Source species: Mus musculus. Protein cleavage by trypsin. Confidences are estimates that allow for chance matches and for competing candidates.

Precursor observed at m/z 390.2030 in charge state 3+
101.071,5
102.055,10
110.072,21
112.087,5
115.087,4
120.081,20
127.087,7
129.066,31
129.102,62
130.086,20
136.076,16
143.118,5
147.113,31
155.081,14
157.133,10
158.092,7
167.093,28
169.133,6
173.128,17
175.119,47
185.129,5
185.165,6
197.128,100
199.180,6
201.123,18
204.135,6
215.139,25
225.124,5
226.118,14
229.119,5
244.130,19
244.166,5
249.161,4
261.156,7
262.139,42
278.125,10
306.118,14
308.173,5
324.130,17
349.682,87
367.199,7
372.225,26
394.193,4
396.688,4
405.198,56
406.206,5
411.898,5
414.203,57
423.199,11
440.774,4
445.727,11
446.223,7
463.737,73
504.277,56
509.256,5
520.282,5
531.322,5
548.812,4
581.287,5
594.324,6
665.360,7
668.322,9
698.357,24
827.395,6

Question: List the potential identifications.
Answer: EIVEH[Carbamidomethyl]LSER, probable, 90%

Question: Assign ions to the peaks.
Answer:
- 102.055: a1
- 110.072: H immonium
- 112.087: R-NH3 immonium
- 158.092: y1-NH3
- 173.128: int. LS-CO
- 175.119: y1
- 201.123: int. LS
- 215.139: a2
- 225.124: b2-H2O
- 229.119: int. VE
- 244.130: y4-NH3 2+
- 306.118: int. EH[Carbamidomethyl]-H2O
- 308.173: int. H[Carbamidomethyl]L
- 324.130: int. EH[Carbamidomethyl]
- 349.682: y5 2+
- 405.198: y6-H2O 2+
- 414.203: y6 2+
- 423.199: int. VEH[Carbamidomethyl]
- 463.737: y7 2+
- 504.277: y4
- 520.282: y8 2+
- 698.357: y5
- 827.395: y6

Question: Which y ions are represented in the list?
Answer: y1, y4, y5, y6, y7 and y8.